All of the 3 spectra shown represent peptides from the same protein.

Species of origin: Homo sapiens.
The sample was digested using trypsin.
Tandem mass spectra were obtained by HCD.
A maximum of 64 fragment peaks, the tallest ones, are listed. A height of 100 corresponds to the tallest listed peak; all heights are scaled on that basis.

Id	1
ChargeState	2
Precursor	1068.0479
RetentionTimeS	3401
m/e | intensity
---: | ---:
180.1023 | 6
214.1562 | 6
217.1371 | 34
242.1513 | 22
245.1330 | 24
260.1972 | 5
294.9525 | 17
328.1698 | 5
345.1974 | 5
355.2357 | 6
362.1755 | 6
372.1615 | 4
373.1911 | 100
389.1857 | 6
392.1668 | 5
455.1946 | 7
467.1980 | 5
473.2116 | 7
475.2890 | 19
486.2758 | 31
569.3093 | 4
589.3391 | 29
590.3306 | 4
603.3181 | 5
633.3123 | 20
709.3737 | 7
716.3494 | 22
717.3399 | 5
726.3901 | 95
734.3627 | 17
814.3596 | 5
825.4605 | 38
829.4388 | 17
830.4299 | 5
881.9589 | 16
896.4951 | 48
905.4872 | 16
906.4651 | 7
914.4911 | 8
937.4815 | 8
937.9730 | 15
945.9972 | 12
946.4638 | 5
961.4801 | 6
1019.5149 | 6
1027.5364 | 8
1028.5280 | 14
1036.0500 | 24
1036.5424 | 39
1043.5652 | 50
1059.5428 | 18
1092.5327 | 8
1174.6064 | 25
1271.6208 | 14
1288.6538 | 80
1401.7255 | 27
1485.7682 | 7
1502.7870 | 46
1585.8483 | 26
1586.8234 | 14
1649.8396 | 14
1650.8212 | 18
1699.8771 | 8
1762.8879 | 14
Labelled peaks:
ion	m/z
internal-LQ-CO	214.1562
a2	217.1371
internal-LQ	242.1513
b2	245.1330
y2	260.1972
a3	345.1974
internal-LQL	355.2357
internal-LM(ox)T	362.1755
b3	373.1911
internal-QLM(ox)	389.1857
internal-HNSQ	467.1980
y4	475.2890
b4	486.2758
b5-CH4SO	569.3093
y5	589.3391
b5	633.3123
y6-NH3	709.3737
b6-H2O	716.3494
b6-NH3	717.3399
y6	726.3901
b6	734.3627
y7	825.4605
b7-H2O	829.4388
b7-NH3	830.4299
y15 2+	881.9589
y8	896.4951
y16-NH3 2+	937.4815
y16 2+	945.9972
b8	961.4801
b9-CH4SO	1028.5280
p-CH4SO 2+	1036.0500
y9	1043.5652
p-NH3 2+	1059.5428
b9	1092.5327
y10	1174.6064
y11-NH3	1271.6208
y11	1288.6538
y12	1401.7255
y13-NH3	1485.7682
y13	1502.7870
y14	1649.8396
y15	1762.8879
Likeliest peptide: MLQLM(ox)TINMFAVHNSQLK
Match probability: 0.99

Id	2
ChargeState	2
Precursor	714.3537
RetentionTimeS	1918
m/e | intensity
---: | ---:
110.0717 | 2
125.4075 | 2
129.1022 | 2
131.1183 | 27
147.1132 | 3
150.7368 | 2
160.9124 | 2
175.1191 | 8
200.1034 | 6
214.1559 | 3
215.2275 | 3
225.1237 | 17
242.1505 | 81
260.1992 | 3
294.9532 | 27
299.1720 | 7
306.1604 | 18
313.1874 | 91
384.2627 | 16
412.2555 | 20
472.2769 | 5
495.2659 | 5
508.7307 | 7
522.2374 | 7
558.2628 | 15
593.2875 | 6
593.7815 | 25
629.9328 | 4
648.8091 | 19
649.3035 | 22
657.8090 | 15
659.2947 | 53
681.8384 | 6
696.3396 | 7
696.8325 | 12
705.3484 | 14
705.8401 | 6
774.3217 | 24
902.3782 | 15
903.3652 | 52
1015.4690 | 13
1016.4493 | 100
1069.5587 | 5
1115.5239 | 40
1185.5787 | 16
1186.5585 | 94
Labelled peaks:
ion	m/z
imm. H	110.0717
y1	175.1191
internal-QA	200.1034
a2	214.1559
b2-NH3	225.1237
b2	242.1505
internal-QAV	299.1720
y2	306.1604
b3	313.1874
a4	384.2627
b4	412.2555
y8 2+	508.7307
y4	522.2374
y9 2+	558.2628
y10 2+	593.7815
y11-H2O 2+	648.8091
y11-NH3 2+	649.3035
y11 2+	657.8090
y5	659.2947
p-H2O 2+	705.3484
p-NH3 2+	705.8401
y6	774.3217
y7	903.3652
y8	1016.4493
y9	1115.5239
y10	1186.5585
Likeliest peptide: IQAVLEDHSQ(deam)MR
Match probability: 0.99

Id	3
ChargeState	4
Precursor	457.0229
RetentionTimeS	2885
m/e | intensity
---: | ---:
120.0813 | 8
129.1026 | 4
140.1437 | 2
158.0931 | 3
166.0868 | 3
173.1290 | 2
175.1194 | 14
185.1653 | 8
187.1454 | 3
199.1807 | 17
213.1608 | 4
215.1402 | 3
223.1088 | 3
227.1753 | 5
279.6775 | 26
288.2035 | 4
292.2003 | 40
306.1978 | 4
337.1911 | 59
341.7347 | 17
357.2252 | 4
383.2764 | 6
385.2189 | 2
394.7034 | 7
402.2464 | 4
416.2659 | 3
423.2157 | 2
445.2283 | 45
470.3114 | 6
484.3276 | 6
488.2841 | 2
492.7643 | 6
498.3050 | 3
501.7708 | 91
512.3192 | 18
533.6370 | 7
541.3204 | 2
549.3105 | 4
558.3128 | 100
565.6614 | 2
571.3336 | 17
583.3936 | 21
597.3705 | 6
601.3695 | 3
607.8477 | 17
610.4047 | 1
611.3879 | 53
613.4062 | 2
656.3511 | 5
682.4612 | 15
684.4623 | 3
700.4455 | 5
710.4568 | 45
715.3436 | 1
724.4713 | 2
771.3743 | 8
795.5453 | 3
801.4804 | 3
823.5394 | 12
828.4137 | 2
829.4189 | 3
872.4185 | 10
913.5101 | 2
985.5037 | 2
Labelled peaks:
ion	m/z
y1-NH3	158.0931
y1	175.1194
internal-VL-CO	185.1653
internal-LT-CO	187.1454
a2	199.1807
internal-VL	213.1608
internal-LT	215.1402
b2	227.1753
y4 2+	279.6775
y2	288.2035
b5 2+	306.1978
y5 2+	337.1911
b3	383.2764
y3-NH3	385.2189
y6 2+	394.7034
y3	402.2464
y7 2+	445.2283
a4	484.3276
y8-H2O 2+	492.7643
internal-LREV	498.3050
y8 2+	501.7708
b4	512.3192
y13 3+	533.6370
y4-NH3	541.3204
y9-H2O 2+	549.3105
y9 2+	558.3128
y14 3+	571.3336
a5	583.3936
y10 2+	607.8477
b5	611.3879
y5-NH3	656.3511
a6	682.4612
b6	710.4568
y6-NH3	771.3743
a7	795.5453
b7	823.5394
y7-NH3	872.4185
y8-NH3	985.5037
Likeliest peptide: LLREVVLLTDDRNLR
Match probability: 0.99

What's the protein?
Telomerase-binding protein EST1A (SMG6, Q86US8).

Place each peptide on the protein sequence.
MLQLMTINMFAVHNSQLK (939-956), IQAVLEDHSQMR (1226-1237), LLREVVLLTDDRNLR (1382-1396).

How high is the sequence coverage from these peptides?
45 of the 1419 residues, or 3%.